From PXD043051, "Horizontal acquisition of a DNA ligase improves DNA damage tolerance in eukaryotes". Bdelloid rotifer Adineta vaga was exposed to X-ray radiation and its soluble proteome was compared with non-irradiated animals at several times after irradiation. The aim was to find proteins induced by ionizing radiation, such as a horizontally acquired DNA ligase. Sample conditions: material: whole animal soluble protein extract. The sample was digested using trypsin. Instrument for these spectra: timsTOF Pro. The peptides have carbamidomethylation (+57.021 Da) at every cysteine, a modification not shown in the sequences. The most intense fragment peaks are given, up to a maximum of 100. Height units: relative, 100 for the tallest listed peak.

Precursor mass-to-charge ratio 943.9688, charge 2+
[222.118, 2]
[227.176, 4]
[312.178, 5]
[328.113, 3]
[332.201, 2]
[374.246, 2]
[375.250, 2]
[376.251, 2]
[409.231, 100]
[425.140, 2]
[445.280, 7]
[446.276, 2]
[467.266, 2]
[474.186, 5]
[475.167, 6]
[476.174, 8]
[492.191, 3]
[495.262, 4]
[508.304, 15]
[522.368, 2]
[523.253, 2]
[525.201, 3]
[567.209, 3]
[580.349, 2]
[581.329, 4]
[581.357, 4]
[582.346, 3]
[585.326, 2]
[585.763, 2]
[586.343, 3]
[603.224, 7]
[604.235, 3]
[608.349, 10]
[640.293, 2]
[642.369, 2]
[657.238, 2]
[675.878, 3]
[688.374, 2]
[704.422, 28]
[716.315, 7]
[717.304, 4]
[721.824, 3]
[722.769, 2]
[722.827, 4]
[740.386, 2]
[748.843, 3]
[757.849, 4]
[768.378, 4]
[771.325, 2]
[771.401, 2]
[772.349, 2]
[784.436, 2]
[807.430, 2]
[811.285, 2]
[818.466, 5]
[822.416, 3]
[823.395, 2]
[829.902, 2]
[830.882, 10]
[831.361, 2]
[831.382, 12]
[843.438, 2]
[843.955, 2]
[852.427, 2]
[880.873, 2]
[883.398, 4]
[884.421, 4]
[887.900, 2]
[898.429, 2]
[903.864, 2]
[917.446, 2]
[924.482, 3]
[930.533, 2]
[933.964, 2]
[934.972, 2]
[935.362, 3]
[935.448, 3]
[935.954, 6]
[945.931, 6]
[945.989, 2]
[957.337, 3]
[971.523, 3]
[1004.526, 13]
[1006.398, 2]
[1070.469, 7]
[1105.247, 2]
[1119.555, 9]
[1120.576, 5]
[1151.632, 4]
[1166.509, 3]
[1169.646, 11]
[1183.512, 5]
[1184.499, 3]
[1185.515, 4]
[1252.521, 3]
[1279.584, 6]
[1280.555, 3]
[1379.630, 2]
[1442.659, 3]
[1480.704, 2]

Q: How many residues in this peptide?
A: Length: 16 residues.

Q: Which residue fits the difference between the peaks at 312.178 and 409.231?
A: The peaks are 97.053 apart, matching proline (P) with residue mass 97.053.

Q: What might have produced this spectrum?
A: LLFAYCDGENPVVPHR, 0.99

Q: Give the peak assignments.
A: y_3 at 409.231 | y_6 at 704.422 | y_4 at 508.304 | y_9 at 1004.526 | y_14^2 M+1 at 831.382 | b_5 at 608.349 | y_14^2 at 830.882 | y_10 at 1119.555 | b_4 at 445.280 | y_11 at 1279.584 | precursor-NH3^2 M+1 at 935.954 | y_2 at 312.178 | b_10 at 1183.512 | y_7 at 818.466 | b_7 at 883.398 | b_6 at 768.378 | internal LFAY at 495.262 | b_2 at 227.176 | y_12 at 1442.659 | b_11 at 1280.555 | precursor-NH3^2 at 935.448 | y_12^2 at 721.824 | y_13-NH3^2 at 748.843 | y_11^2 at 640.293 | precursor-H2O^2 at 934.972 | a_5 at 580.349 | b_3 at 374.246 | b_12 at 1379.630 | a_6 at 740.386